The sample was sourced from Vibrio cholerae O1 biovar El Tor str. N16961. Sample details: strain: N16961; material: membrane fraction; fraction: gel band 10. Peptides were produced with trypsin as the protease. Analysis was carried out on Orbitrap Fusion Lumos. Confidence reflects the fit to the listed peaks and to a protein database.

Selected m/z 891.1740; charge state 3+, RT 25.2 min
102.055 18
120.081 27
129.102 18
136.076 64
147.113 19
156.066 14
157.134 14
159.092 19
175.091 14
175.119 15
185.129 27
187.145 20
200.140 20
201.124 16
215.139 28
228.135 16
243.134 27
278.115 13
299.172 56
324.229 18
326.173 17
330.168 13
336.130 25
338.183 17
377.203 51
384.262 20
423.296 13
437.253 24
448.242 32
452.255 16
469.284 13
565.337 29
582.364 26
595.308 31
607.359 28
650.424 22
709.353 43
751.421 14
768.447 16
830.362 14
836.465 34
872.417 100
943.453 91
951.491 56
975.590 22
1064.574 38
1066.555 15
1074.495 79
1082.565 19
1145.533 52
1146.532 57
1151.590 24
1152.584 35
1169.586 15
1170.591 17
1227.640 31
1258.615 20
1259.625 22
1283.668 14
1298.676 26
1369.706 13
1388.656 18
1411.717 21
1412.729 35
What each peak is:
mz,ion
175.12,y1 +R
338.18,y2 +Y
437.25,y3 +V
607.36,y5 +GI
836.47,y7 +TQ
951.49,y8 +D
1064.57,y9 +L
1227.64,y10 +Y
1298.68,y11 +A
1369.71,y12 +A
215.14,b2 +TL
187.15,a2
324.23,int LPL
326.17,int PVE
330.17,int LDT
423.30,int PLLV
650.42,int PLLVVQ
102.06,imm. E
136.08,imm. Y
Candidate sequences:
1. TLPLLVVQPVELAAYLDTQGIVYR, 0.90
Mods: none
Molecular formula: C125H203N29O35
Error: +0.2 ppm
Explained intensity: 28%
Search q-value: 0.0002
From protein: ABC-type transport auxiliary lipoprotein component domain-containing protein (VC_1755, Q9KR87)
Location: 43-66
Neutral mass: 2670.500 Da
Probable second peptide in the scan: LANIGLWENASLELAMAYNFATEK, 3+, precursor 890.45. Ions: y1 147.11, b2 185.13, b3 299.17, y3 377.20, y4 448.24, b6 582.36, y5 595.31, y6 709.35, b7 768.45, y7 872.42, y8 943.45, y9 1074.50, b10 1082.57, y10 1145.53, y11 1258.62, b13 1411.72